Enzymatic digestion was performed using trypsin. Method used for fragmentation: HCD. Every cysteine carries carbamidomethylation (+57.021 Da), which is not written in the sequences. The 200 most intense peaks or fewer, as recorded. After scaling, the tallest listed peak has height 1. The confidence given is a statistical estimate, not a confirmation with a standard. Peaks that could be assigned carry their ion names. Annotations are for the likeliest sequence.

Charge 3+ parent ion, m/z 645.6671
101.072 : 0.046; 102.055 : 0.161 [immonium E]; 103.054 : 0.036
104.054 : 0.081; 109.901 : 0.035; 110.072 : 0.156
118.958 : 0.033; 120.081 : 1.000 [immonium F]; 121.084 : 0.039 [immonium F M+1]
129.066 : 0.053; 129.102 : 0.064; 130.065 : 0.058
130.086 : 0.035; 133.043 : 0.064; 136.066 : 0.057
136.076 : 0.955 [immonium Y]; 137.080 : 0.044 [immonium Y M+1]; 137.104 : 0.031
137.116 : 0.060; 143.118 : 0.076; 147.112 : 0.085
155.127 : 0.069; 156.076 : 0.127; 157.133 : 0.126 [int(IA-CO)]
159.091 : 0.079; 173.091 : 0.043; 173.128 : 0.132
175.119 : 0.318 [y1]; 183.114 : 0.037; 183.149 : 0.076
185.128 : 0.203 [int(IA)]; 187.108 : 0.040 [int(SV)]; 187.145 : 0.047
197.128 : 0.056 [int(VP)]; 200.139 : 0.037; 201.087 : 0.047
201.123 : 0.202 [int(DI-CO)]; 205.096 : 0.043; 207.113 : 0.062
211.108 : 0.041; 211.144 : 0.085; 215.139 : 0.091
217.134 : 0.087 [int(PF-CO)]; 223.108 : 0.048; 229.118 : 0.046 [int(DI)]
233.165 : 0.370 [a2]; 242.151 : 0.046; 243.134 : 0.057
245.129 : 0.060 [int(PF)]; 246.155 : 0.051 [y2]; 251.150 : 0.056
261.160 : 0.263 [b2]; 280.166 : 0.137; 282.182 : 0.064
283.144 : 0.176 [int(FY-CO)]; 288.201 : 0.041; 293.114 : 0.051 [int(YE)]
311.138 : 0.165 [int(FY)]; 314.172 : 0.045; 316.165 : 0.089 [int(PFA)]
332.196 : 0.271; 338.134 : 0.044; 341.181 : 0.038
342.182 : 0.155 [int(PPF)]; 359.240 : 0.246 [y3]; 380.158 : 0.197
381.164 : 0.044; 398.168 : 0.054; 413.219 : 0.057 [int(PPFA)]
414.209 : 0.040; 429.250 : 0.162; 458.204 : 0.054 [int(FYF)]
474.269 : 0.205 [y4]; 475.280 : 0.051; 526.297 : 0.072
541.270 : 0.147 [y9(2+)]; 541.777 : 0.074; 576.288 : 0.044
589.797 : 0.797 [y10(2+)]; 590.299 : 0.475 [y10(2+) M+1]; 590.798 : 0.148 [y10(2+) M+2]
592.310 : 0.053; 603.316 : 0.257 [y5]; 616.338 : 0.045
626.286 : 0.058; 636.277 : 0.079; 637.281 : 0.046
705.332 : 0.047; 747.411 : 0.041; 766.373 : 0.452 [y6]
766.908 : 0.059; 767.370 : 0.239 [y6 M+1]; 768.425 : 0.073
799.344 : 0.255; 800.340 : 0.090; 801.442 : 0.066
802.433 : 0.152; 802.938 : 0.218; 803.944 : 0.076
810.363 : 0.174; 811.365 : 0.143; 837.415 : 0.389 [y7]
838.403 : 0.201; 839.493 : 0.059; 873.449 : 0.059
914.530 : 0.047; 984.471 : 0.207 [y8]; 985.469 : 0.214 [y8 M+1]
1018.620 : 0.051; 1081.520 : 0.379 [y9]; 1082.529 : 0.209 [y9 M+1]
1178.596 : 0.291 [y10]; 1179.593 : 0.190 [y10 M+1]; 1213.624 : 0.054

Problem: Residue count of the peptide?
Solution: A total of 16 residues.

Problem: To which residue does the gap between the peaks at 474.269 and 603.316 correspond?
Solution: The gap comes to 129.047. The residue that fits is glutamate (E), residue mass 129.043.

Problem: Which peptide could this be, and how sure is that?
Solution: IFYFSVPPFAYEDIAR (0.90)